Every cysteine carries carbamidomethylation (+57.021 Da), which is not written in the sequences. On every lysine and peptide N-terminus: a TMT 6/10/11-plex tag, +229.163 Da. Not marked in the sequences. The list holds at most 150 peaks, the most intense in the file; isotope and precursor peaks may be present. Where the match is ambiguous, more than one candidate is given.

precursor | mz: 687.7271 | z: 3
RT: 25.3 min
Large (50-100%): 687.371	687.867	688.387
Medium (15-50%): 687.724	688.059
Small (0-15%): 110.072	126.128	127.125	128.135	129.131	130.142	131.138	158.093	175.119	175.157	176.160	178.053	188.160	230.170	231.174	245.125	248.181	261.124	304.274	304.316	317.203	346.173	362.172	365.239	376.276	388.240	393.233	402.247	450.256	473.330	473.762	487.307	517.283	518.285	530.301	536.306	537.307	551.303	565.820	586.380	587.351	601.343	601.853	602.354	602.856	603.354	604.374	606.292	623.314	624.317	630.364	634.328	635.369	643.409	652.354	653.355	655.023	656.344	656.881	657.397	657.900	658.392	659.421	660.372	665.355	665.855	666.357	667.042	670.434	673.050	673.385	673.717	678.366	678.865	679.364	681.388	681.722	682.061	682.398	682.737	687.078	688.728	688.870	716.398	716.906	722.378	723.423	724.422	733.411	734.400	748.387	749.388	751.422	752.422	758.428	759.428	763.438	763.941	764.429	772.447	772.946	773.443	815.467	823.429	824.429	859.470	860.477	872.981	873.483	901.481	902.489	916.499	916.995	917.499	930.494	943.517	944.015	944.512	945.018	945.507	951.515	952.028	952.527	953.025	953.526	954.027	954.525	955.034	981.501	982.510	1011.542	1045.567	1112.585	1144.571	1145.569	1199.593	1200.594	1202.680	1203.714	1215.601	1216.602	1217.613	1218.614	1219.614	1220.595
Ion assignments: 376.276 = y1 +K | 536.306 = y2 +C | 748.387 = y4 +PD | 1202.680 = y6 +PK | 601.853 = y6++ | 716.398 = y8++ +QT | 772.946 = y9++ +I | 872.981 = y11++ +AE | 317.203 = b1 +S | 388.240 = b2 +A | 517.283 = b3 +E | 630.364 = b4 +I | 758.428 = b5 +Q | 859.470 = b6 +T | 657.397 = b8++ +PK | 763.438 = b10++ +PD | 764.429 = y9-NH3++ | 681.722 = precursor-H2O+++ | 687.724 = precursor+++ | 230.170 = cleaved tag | 126.128 = tag reporter | 127.125 = tag reporter | 128.135 = tag reporter | 129.131 = tag reporter | 130.142 = tag reporter | 131.138 = tag reporter | 231.174 = cleaved tag iso1 | 518.285 = b3 iso1 | 537.307 = y2 iso1 | 602.354 = y6++ iso1 | 602.856 = y6++ iso2 | 603.354 = y6++ iso3 | 657.900 = b8++ iso1 | 682.061 = precursor-H2O+++ iso1 | 682.398 = precursor-H2O+++ iso2 | 682.737 = precursor-H2O+++ iso3 | 688.059 = precursor+++ iso1 | 688.387 = precursor+++ iso2 | 688.728 = precursor+++ iso3 | 716.906 = y8++ iso1 | 749.388 = y4 iso1 | 759.428 = b5 iso1 | 763.941 = b10++ iso1 | 773.443 = y9++ iso1 | 860.477 = b6 iso1 | 873.483 = y11++ iso1
Candidate: SAEIQTPKPDCK [99%]
Mods: only the fixed ones
Theoretical neutral mass: 2060.1545 Da
Error: +2.4 ppm
Matched intensity: 47%
Source protein: RAB6-interacting golgin (Gorab, B1H222)
Residues: 121-132
Organism: Rattus norvegicus
Observed mass: 2060.159 Da
Order not fixed by the main ion series: P7-K8, P9-D10
Probably co-isolated: YGTTVPYTSR [z=2] - 175.119 = y1 | 450.256 = b2 | 551.303 = b3 | 623.314 = y5 | 652.354 = b4 | 722.378 = y6 | 751.422 = b5 | 823.429 = y7 | 981.501 = y9 | 1011.542 = b7 | 1112.585 = b8

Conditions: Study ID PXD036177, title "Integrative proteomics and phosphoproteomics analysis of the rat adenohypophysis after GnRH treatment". The material is from Rattus norvegicus. Experimental condition: material: adenohypophysis; multiplexed conditions: negative control and GnRH (gonadorelin) treated. The peptides result from digestion with trypsin. Spectra were recorded on Q Exactive HF using HCD fragmentation.